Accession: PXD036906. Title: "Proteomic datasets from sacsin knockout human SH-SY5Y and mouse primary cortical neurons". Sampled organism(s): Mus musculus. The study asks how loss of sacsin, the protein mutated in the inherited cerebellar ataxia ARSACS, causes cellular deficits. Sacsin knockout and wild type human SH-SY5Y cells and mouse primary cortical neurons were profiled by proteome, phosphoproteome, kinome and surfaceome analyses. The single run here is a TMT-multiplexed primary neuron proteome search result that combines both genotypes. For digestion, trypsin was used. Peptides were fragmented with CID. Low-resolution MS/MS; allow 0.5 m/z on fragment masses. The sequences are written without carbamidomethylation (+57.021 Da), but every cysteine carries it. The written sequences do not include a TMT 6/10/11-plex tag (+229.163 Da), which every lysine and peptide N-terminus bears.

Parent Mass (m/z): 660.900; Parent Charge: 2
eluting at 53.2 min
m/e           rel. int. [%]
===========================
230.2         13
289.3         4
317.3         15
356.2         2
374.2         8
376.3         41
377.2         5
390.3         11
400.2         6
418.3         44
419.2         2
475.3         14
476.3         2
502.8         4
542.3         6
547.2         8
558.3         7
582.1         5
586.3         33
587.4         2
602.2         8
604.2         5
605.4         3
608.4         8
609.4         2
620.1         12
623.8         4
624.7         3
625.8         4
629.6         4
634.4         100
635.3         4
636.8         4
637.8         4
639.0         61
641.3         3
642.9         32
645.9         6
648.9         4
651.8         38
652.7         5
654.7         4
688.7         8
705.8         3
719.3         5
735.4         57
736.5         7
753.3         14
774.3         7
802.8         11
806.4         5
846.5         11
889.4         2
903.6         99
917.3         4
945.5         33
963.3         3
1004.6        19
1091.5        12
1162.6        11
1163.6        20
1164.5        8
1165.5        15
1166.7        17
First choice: STPAPYVK (very high, 99%)
Molecular formula: C56[13C]8H103N11[15N]2O16; Cleavages seen: 6 of 7; Protein: Regulating synaptic membrane exocytosis protein 1 (Rims1, Q99NE5); Location: 1342-1349; Neutral mass: 1319.785 Da
Peak labels: a_1+ 289.3, b_1+ 317.3, y_1+ 376.3, y_1+ isotope 377.2, a_2+ 390.3, b_2-H2O+ 400.2, b_2+ 418.3, b_2+ isotope 419.2, y_2+ 475.3, y_2+ isotope 476.3, y_7++ 502.8, a_4+ 558.3, b_4+ 586.3, b_4+ isotope 587.4, parent-H2O++ 651.8, y_4+ 735.4, y_4+ isotope 736.5, y_5+ 806.4, b_6+ 846.5, y_6+ 903.6, b_7+ 945.5, y_7+ 1004.6